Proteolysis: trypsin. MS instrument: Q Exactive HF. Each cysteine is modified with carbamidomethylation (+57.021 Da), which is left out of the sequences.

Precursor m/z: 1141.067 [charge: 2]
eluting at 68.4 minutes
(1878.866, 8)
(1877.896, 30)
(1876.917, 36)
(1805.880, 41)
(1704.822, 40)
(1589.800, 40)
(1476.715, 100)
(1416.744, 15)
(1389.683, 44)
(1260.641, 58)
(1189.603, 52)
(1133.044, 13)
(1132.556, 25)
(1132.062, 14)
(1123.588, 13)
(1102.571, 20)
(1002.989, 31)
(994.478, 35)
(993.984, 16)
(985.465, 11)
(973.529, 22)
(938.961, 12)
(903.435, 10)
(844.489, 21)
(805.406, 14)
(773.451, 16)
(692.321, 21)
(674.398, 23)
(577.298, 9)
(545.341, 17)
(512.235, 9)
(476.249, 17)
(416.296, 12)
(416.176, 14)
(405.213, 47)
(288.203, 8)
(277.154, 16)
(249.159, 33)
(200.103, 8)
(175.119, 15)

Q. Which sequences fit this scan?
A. YIQATDLSEASEEAVEEKLR, near certain, 99%

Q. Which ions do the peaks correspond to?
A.
175.119: y1
200.103: internal-QA
249.159: a2
277.154: b2
288.203: y2
405.213: b3
416.176: internal-QATD
416.296: y3
476.249: b4
545.341: y4
577.298: b5
692.321: b6
773.451: y6
805.406: b7
844.489: y7
903.435: y16 2+
938.961: y17 2+
973.529: y8
993.984: y18-H2O 2+
994.478: y18-NH3 2+
1002.989: y18 2+
1102.571: y9
1132.062: prec-H2O 2+
1132.556: prec-NH3 2+
1189.603: y10
1260.641: y11
1389.683: y12
1476.715: y13
1589.800: y14
1704.822: y15
1805.880: y16
1876.917: y17

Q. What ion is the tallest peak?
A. m/z 1476.715 represents y13, namely the last 13 residues (SEASEEAVEEKLR), charge 1+.

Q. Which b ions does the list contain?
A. b2, b3, b4, b5, b6 and b7.